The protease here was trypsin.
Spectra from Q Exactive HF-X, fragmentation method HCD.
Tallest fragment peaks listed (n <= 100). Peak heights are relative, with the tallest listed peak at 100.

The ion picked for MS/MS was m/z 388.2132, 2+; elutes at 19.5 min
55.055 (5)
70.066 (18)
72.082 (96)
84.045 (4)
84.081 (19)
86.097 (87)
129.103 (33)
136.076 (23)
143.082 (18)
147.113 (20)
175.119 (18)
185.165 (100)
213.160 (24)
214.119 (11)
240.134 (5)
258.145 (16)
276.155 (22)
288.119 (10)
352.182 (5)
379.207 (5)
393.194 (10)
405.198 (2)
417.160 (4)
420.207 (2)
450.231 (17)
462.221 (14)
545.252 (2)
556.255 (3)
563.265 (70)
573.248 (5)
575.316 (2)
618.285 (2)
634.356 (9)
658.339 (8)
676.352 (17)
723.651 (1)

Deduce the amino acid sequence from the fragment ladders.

Neutral precursor mass: 774.412 Da, from m/z 388.2132 at charge 2+.

y ladder from the C-terminus, baseline water + proton = 19.018:
y1 147.113: +128.095 = K
y2 276.155: +129.042 = E
y3 405.198: +129.043 = E
y4 462.221: +57.023 = G
y5 563.265: +101.044 = T
y6 676.352: +113.087 = L/I
From the end of the y ladder to the whole peptide (MH+): 99.07 = V

VLTGEEK is the matched peptide, and its calculated mass is 774.412 Da. The masses do not tell L from I, so that choice is not read from the ladders.

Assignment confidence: 98%
Peak labels:
| m/z | ion |
|---|---|
| 72.08 | V immonium |
| 84.05 | E-H2O immonium |
| 84.08 | K-NH3 immonium |
| 86.10 | L/I immonium |
| 129.10 | y1-H2O+ |
| 147.11 | y1+ |
| 185.17 | a2+ |
| 213.16 | b2+ |
| 258.15 | y2-H2O+ |
| 276.16 | y2+ |
| 288.12 | internal TGE |
| 379.21 | prec-H2O++ |
| 405.20 | y3+ |
| 417.16 | internal TGEE |
| 462.22 | y4+ |
| 545.25 | y5-H2O+ |
| 563.27 | y5+ |
| 658.34 | y6-H2O+ |
| 676.35 | y6+ |